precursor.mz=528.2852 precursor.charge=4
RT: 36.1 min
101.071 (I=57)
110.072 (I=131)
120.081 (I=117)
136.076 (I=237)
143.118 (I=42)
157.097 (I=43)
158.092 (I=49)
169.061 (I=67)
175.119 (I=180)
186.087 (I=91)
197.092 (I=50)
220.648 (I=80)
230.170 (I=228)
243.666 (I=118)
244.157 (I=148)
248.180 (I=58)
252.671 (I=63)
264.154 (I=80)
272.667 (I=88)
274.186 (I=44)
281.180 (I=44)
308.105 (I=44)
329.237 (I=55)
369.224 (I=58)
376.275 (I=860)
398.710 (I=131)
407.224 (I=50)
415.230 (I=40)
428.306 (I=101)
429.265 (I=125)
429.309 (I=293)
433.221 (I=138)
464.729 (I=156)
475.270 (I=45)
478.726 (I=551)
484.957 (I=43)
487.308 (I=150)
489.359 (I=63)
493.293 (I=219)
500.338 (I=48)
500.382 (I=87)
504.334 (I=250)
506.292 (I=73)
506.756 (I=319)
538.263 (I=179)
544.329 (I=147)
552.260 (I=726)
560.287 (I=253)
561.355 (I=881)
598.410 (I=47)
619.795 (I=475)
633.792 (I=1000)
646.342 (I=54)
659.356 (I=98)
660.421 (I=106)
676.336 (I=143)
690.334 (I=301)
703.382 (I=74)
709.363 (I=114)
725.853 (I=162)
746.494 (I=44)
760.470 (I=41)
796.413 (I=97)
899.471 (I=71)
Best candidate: [TMT6plex]-NTDVHC[Carbamidomethyl]FYIAVGQK[TMT6plex]
Est. probability: 0.99
Runners-up: none close
PTMs: a TMT 6/10/11-plex tag on the N-terminus, carbamidomethylation on C6 and a TMT 6/10/11-plex tag on K14 | Molecular formula: C89[13C]8H150N22[15N]2O26S | Theoretical neutral mass: 2109.1083 Da | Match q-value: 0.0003 | Protein match: ATP synthase subunit alpha (atpA, A0A6P1ZNI9) | Organism: Oceanidesulfovibrio marinus | Neutral mass: 2109.112 Da | Order not fixed by the main ion series: N1-D3
Peak annotations:
  101.071 imm. Q
  110.072 imm. H
  120.081 imm. F
  136.076 imm. Y
  157.097 internal VG
  158.092 internal GQ-CO
  186.087 internal GQ
  230.170 whole tag
  244.157 y2-NH3(2+)
  252.671 y2(2+)
  272.667 y3-NH3(2+)
  281.180 y3(2+)
  308.105 internal C[Carbamidomethyl]F
  376.275 y1
  398.710 b5(2+)
  478.726 b6(2+)
  487.308 y2-NH3
  504.334 y2
  544.329 y3-NH3
  552.260 b7(2+)
  560.287 b3
  561.355 y3
  633.792 b8(2+)
  659.356 b4
  660.421 y4
  690.334 b9(2+)
  725.853 b10(2+)
  796.413 b5

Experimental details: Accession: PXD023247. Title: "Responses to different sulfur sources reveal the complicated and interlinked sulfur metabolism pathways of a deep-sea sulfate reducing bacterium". The sample analysed here came from Oceanidesulfovibrio marinus. Protease: trypsin. Recorded with HCD fragmentation (instrument: Q Exactive Plus).